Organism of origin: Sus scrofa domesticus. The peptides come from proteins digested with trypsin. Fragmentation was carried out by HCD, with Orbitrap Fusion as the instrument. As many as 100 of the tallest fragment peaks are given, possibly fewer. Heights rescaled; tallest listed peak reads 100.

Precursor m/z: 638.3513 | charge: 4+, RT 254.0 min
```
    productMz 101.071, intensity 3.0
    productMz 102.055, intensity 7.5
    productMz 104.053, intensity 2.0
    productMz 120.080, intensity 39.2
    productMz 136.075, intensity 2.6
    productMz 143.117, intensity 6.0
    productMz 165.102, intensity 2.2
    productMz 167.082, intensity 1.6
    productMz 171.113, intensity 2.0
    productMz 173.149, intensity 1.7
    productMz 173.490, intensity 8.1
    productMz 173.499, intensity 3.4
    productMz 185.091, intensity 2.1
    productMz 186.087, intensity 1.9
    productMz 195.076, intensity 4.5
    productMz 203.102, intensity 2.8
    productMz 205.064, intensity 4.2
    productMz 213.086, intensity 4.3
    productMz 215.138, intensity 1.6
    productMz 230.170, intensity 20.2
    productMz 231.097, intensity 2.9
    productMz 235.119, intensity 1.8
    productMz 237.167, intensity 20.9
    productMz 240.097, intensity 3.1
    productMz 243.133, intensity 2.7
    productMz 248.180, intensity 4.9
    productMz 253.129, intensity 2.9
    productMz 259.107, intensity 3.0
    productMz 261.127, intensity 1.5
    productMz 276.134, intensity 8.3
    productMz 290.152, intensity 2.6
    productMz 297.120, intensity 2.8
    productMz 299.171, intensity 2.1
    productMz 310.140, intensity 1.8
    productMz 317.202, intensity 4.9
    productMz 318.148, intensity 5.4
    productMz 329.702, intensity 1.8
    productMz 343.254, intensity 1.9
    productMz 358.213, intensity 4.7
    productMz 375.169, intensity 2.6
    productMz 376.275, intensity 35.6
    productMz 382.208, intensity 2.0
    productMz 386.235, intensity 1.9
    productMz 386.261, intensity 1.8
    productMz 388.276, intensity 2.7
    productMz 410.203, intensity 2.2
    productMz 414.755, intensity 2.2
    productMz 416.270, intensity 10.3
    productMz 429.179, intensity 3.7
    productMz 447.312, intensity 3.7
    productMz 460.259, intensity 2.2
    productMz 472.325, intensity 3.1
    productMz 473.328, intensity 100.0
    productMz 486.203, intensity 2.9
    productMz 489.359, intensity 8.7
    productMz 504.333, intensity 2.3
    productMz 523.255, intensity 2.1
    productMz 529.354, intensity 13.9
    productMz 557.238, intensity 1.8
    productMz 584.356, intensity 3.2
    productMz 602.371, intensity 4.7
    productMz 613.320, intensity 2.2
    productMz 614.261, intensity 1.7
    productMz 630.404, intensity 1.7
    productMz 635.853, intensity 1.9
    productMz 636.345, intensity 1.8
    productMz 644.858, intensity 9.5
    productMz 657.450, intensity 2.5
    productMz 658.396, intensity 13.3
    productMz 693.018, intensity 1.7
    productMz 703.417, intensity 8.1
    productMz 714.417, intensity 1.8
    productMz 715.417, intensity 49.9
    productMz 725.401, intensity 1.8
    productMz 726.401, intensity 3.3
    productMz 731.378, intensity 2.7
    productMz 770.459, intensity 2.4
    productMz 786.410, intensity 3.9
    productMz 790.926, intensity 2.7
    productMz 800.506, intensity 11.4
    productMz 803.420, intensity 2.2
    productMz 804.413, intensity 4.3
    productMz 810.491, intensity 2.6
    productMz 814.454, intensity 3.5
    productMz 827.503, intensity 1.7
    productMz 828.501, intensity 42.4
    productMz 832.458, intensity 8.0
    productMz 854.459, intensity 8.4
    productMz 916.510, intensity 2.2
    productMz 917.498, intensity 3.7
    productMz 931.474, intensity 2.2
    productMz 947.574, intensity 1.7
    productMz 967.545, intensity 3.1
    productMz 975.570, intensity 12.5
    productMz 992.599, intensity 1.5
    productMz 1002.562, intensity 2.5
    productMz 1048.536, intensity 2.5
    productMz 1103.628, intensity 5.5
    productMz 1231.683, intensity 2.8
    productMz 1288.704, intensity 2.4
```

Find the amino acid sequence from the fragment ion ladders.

In neutral form, the 4+ precursor at m/z 638.3513 has a mass of 2549.376 Da.

We read the y series from the C-terminus, starting from water plus a proton (19.018):
y1 376.275: +357.257 = K(+229.16)
y2 473.328: +97.053 = P
y3 602.371: +129.043 = E
y4 703.417: +101.046 = T
y5 832.458: +129.041 = E
y7 1002.562: +170.104 = possibly A + V, or G + L/I
Gap between the last y ion and the whole peptide (MH+): 1547.82 = a stretch that the mass alone does not identify

We read the b series from the N-terminus, starting from a proton (1.007):
b1 317.202: +316.195 = S with the terminal +229.16
b2 416.270: +99.068 = V
b3 529.354: +113.084 = L/I
b4 658.396: +129.042 = E
b5 715.417: +57.021 = G
b6 828.501: +113.084 = L/I
b7 975.570: +147.069 = F
b8 1103.628: +128.058 = Q
b9 1231.683: +128.055 = Q
b10 1288.704: +57.021 = G

From b 1288.704, y 1002.562 and the neutral mass: 260.12 = possibly L/I + M(+15.99), or P + Y

What the steps support is [TMT6plex]-SVLEGLFQQG<gap 260.12><gap 170.104>ETEPK[TMT6plex]; they leave the rest open. Any L could be I.

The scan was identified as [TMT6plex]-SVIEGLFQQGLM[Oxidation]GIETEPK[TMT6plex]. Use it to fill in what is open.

260.12: LM[Oxidation], 260.119 by calculation
170.104: GI, 170.106 by calculation
The whole peptide comes to 2549.382 Da, against 2549.376 measured.

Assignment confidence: firm, 99%
Assignments: 376.275 -> y1 | 473.328 -> y2 | 237.167 -> y2(2+) | 602.371 -> y3 | 703.417 -> y4 | 832.458 -> y5 | 1002.562 -> y7 | 317.202 -> b1 | 416.270 -> b2 | 529.354 -> b3 | 658.396 -> b4 | 715.417 -> b5 | 828.501 -> b6 | 975.570 -> b7 | 1103.628 -> b8 | 1231.683 -> b9 | 1288.704 -> b10 | 584.356 -> y3-18 | 814.454 -> y5-18 | 810.491 -> b6-18 | 388.276 -> a2 | 630.404 -> a4 | 800.506 -> a6 | 947.574 -> a7 | 143.117 -> int. GL-28 | 171.113 -> int. GL | 186.087 -> int. QG | 203.102 -> int. ET-28 | 205.064 -> int. M[Oxidation]G | 213.086 -> int. ET-18 | 215.138 -> int. IE-28 | 231.097 -> int. ET | 243.133 -> int. IE | 261.127 -> int. LM[Oxidation] | 276.134 -> int. FQ | 299.171 -> int. QGL | 318.148 -> int. GLM[Oxidation] | 375.169 -> int. GLM[Oxidation]G | 101.071 -> Imm-Q | 102.055 -> Imm-E | 104.053 -> Imm-M | 120.080 -> Imm-F | 230.170 -> whole tag